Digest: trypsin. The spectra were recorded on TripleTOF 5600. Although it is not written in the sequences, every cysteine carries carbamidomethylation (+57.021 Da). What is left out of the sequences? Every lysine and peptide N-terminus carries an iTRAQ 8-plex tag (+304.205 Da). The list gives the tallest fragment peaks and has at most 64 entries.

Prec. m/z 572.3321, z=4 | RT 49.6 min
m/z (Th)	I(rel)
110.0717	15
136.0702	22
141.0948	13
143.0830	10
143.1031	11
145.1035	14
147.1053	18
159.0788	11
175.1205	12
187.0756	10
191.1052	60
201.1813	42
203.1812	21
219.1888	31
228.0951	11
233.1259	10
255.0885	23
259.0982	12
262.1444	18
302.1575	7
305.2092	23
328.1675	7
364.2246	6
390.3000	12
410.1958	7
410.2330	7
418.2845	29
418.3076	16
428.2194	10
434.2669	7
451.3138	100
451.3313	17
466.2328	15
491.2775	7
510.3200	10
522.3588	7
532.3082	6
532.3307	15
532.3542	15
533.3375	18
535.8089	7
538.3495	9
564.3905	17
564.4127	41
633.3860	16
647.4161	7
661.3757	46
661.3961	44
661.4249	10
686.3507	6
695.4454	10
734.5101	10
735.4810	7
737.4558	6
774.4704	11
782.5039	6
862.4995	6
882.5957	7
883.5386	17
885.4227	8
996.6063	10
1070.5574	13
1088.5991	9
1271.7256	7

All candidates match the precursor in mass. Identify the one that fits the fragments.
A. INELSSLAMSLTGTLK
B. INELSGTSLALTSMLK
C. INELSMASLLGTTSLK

Select B (INELSGTSLALTSMLK).

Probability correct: 99%
Assigned peaks:
- 390.3000: a1
- 451.3138: y1
- 532.3307: b2
- 564.4127: y2
- 633.3860: a3
- 661.3757: b3
- 695.4454: y3
- 774.4704: b4
- 883.5386: y5
- 996.6063: y6
- 1088.5991: b8-H2O